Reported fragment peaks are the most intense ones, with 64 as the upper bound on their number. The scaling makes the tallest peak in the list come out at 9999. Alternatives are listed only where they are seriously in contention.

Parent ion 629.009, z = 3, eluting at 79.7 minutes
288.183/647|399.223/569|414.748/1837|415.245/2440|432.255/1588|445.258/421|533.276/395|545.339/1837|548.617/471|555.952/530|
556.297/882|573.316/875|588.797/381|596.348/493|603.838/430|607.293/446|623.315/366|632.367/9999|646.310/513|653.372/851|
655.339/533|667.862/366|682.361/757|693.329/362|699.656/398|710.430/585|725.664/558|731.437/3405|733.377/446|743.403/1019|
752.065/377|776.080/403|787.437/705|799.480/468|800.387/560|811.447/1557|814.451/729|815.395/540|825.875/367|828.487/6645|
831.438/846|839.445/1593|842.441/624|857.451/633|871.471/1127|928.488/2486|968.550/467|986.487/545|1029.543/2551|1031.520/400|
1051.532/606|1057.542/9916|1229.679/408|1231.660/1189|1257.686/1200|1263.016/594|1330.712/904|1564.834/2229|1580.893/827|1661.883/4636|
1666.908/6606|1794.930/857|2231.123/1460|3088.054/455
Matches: {"AFSARPLAGGEPVSLGSLR": "99%"}
Chemical formula: C83H137N25O25
Share of listed intensity explained: 55%
Source protein: Glutathione peroxidase 1 (GPX1, P07203)
Position in protein: 18-36
Protein's organism: Homo sapiens
Precursor neutral mass: 1884.005 Da
Stretches of unproven order: A1-F2, S3-R5, P6-A8, G16-R19
Labelled peaks:
ion	m/z
y8++	414.75
y4+	432.26
b5+	533.28
y5+	545.34
y6+	632.37
y14-H2O++	667.86
y7+	731.44
b8+	814.45
y8+	828.49
b9+	871.47
b10+	928.49
a11+	1029.54
b11+	1057.54
y17+	1666.91

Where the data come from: The sample was sourced from Homo sapiens. Recorded for this sample: material: esophageal biopsy. Protease: trypsin. Instrument for these spectra: timsTOF Pro 2.